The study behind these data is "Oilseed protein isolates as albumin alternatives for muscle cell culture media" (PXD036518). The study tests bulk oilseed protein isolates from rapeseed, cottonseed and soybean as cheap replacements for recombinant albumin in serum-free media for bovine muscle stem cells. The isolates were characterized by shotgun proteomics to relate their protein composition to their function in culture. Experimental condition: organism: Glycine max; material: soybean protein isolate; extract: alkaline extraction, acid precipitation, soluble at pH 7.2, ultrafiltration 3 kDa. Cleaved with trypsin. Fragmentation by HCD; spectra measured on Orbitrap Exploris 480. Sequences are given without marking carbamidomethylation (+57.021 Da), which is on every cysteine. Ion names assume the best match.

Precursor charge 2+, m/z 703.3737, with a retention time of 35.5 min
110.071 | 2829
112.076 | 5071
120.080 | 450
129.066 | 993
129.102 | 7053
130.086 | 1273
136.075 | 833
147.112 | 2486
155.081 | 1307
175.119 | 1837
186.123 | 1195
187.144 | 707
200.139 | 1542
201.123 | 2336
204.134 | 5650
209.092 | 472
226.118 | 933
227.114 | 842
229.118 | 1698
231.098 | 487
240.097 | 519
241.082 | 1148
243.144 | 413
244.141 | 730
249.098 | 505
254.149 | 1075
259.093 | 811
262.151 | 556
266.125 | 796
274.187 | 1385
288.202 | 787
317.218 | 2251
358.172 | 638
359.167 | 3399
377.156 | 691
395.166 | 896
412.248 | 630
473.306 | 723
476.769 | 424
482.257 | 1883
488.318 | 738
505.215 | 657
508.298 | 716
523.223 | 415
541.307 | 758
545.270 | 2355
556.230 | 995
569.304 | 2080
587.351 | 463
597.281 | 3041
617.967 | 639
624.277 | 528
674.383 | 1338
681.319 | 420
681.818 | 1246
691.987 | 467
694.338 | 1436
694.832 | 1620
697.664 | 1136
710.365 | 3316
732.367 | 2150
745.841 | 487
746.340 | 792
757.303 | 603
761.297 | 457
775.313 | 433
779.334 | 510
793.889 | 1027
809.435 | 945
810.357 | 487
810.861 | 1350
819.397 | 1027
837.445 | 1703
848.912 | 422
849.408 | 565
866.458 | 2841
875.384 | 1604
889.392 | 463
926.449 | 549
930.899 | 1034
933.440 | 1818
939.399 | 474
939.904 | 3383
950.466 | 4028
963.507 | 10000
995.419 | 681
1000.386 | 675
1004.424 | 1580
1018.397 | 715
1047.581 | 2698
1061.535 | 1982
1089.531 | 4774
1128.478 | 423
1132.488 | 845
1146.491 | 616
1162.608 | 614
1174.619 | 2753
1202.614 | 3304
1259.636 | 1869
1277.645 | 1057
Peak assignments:
129.102 → y1-H2O
130.086 → y1-NH3
136.075 → imm(Y)
147.112 → y1
186.123 → y2-H2O
204.134 → y2
227.114 → b2-NH3
244.141 → b2
317.218 → y3
358.172 → b6-NH3^2+
359.167 → b3
473.306 → y4
541.307 → a5
545.270 → b9^2+
569.304 → b5
587.351 → y5
674.383 → y6
732.367 → b6
819.397 → b7
837.445 → y7
933.440 → b8
1047.581 → y9
1061.535 → a9
1089.531 → b9
1162.608 → y10
1174.619 → a10
1202.614 → b10
1259.636 → b11
Interpretation: SRDPIYSNK(+27.99)LGK [strong, 90%]
Monoisotopic mass: 1404.7361 Da | Mass error: -2.3 ppm | Cleavages seen: 9 of 11 | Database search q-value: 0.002 | Precursor neutral mass: 1404.733 Da